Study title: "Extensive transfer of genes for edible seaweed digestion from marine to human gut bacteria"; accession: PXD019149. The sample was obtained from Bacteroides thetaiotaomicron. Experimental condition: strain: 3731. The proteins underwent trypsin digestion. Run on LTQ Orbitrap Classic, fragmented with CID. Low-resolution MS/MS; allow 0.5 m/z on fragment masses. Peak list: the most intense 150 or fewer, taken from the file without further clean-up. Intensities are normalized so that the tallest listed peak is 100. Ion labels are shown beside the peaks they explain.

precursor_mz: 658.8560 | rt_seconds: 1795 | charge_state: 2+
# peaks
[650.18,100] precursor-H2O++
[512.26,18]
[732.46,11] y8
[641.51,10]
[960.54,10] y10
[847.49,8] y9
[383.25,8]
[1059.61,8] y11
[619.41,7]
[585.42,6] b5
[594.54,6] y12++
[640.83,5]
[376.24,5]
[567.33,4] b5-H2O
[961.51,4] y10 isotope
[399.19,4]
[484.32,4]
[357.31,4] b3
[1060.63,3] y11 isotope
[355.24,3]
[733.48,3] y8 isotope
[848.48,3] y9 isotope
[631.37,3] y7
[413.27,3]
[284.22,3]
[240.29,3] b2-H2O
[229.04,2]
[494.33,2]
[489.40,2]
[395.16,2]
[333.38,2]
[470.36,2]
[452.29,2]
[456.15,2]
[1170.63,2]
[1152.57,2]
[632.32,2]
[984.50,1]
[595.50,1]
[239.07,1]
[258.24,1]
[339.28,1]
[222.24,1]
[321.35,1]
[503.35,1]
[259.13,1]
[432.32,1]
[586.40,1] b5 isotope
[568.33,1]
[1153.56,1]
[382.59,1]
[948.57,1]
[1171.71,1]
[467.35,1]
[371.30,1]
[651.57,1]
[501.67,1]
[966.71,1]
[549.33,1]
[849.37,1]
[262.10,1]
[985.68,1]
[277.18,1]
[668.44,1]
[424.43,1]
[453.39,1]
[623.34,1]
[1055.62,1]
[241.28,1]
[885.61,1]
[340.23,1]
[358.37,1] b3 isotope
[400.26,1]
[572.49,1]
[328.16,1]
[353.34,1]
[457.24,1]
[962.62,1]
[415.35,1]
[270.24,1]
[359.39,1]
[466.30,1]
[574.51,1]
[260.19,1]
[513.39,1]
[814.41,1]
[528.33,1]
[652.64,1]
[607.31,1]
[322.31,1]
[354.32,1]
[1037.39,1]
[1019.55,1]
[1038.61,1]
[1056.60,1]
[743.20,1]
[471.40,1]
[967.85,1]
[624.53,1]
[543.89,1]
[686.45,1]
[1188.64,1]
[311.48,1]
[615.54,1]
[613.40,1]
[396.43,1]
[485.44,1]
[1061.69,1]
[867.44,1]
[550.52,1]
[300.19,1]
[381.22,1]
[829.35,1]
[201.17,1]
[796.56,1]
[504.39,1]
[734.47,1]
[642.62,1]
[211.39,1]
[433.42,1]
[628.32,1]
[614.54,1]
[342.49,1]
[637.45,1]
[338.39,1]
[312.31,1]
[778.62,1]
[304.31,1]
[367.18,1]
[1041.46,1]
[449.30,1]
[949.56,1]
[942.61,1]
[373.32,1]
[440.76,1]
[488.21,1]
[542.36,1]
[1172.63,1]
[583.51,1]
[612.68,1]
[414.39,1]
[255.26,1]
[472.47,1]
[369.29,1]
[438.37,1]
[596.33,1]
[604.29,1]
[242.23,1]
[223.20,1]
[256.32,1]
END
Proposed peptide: EKVLDTGAAVADK (99%)
Modifications: none | Elemental formula: C56H97N15O21 | Theoretical neutral mass: 1315.6983 Da | Precursor error: -0.7 ppm | Explained intensity: 55% | Bonds covered: 6 of 12 | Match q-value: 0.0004 | Precursor neutral mass: 1315.697 Da